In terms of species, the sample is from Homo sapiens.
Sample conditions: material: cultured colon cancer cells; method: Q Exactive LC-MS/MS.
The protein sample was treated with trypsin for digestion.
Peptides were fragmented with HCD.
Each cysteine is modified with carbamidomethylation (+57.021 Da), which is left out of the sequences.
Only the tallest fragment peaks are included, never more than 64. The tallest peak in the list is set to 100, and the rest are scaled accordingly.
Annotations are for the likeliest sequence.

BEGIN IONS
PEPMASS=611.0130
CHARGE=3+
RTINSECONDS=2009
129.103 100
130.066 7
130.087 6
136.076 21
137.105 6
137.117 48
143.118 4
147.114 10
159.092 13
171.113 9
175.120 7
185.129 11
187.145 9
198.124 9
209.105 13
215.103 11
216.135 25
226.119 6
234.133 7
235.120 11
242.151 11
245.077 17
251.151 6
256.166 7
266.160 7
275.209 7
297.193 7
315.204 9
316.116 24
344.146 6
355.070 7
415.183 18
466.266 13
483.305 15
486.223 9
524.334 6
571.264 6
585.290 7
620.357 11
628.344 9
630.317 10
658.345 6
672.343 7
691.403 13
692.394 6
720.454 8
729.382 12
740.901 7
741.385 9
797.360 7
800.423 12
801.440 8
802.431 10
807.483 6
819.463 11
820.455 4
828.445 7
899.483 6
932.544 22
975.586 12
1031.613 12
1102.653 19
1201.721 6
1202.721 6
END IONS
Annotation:
129.103,y1-H2O
130.087,y1-NH3
147.114,y1
198.124,b2-H2O
216.135,b2
242.151,internal AVA
275.209,y2
297.193,b3-H2O
315.204,b3
316.116,internal DEA
344.146,internal VDE
415.183,internal VDEA
483.305,y4
630.317,b6
691.403,y6
692.394,y13-H2O^2
729.382,b7
800.423,b8
802.431,y7-NH3
819.463,y7
899.483,b9
932.544,y8
1031.613,y9
1102.653,y10
1201.721,y11
1202.721,y11 iso1
Best match: SKVDEAVAVLQAHHAKK (prob. 99%)
Mods: none
Calculated monoisotopic mass: 1830.0112 Da
Share of listed intensity explained: 51%
Cleavages seen: 11 of 16
Source protein: Polyadenylate-binding protein 4 (PABPC4, Q13310)
Position in protein: 614-630
Protein's organism: Homo sapiens
Neutral mass: 1830.017 Da
Order not fixed by the main ion series: S1-K2, D4-A6, A12-H13, H14-A15